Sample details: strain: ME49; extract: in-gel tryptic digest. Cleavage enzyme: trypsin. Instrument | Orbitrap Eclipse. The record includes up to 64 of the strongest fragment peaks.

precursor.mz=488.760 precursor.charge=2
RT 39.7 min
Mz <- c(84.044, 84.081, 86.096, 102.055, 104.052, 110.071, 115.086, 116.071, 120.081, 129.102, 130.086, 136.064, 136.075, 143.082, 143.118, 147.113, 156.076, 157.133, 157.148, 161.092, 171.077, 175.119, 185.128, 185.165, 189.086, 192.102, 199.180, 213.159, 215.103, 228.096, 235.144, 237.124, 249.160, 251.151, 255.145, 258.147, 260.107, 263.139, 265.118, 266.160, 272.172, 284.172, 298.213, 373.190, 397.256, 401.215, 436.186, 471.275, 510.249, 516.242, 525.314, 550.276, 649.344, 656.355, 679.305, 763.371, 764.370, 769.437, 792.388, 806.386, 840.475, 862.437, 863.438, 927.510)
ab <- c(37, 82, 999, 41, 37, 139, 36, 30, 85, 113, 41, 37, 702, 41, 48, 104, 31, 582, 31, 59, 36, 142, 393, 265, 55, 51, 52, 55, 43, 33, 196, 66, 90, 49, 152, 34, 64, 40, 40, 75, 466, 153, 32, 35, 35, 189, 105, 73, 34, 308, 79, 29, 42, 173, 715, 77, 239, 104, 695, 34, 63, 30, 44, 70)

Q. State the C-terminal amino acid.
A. Arginine (R)

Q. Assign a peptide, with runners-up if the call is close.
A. ALLYDEPR 99%

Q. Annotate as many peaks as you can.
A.
- y(1), 175.119
- y(2), 272.172
- y(3), 401.215
- y(4), 516.242
- y(5), 679.305
- y(6), 792.388
- b(2), 185.128
- b(3), 298.213
- y(2)-NH3, 255.145
- a(2), 157.133
- imm(E-H2O), 84.044
- imm(L/I), 86.096
- imm(E), 102.055
- imm(Y), 136.075
Probably mixed in: VYTSSSAIMQIHK (3+, m/z 488.92): y(1) 147.113, b(2) 263.139, y(2) 284.172, y(3) 397.256, y(4) 525.314, y(5) 656.355, y(6) 769.437, y(7) 840.475, y(8) 927.510